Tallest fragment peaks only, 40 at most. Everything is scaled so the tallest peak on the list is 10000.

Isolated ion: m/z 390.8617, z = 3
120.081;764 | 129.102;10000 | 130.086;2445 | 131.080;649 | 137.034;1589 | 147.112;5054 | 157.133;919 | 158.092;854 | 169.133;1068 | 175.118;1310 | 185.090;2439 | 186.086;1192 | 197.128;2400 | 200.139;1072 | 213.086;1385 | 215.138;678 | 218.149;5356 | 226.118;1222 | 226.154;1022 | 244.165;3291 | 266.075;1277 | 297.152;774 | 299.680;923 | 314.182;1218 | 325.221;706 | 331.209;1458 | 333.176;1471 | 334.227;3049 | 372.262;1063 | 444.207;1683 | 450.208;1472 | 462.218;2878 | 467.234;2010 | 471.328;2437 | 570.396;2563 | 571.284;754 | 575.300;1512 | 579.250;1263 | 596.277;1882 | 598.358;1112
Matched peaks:
129.102	y1-18
130.086	y1-17
147.112	y1
200.139	y2-18
218.149	y2
226.118	b2-17
297.152	b3-17
314.182	b3
333.176	y3
444.207	y4-18
462.218	y4
467.234	b5-18
575.300	y5
579.250	b6-17
596.277	b6
Proposed peptides:
* KNANGE[Dehydrated]IEDAK (uncertain, 50%)

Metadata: Digestion of the proteins employed trypsin. Fragmentation by HCD; spectra measured on Orbitrap Exploris 480.